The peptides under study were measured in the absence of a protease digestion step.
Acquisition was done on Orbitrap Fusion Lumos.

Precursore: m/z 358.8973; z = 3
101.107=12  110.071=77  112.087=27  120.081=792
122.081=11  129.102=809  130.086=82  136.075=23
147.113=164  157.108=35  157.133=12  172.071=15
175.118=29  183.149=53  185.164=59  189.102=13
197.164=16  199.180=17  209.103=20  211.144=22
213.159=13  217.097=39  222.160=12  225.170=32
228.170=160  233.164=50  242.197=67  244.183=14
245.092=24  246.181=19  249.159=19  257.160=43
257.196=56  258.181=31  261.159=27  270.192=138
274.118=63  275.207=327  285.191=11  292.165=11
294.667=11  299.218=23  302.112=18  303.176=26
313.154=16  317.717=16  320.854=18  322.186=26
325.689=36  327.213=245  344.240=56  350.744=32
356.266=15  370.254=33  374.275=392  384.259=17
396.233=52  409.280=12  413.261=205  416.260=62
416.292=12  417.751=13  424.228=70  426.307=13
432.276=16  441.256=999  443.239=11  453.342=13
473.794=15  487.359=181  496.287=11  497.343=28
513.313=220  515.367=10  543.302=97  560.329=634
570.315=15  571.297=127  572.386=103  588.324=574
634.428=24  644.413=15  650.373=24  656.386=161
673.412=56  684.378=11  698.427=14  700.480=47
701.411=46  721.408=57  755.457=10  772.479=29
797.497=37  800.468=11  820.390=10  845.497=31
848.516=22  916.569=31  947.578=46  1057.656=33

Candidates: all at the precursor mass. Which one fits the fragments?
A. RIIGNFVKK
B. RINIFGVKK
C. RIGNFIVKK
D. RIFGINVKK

Option C.

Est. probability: 99%
Annotated peaks: 147.11 (y(1)), 275.21 (y(2)), 374.28 (y(3)), 487.36 (y(4)), 244.18 (y(4)++), 634.43 (y(5)), 317.72 (y(5)++), 270.19 (b(2)), 327.21 (b(3)), 441.26 (b(4)), 588.32 (b(5)), 294.67 (b(5)++), 701.41 (b(6)), 129.10 (y(1)-H2O), 130.09 (y(1)-NH3), 257.20 (y(2)-H2O), 258.18 (y(2)-NH3), 356.27 (y(3)-H2O), 424.23 (b(4)-NH3), 570.32 (b(5)-H2O), 571.30 (b(5)-NH3), 684.38 (b(6)-NH3), 242.20 (a(2)), 299.22 (a(3)), 413.26 (a(4)), 560.33 (a(5)), 673.41 (a(6)), 172.07 (int. GN), 185.16 (int. IV-CO), 213.16 (int. IV), 228.17 (int. VK), 233.16 (int. FI-CO), 261.16 (int. FI), 101.11 (imm(K)), 112.09 (imm(R-NH3)), 120.08 (imm(F))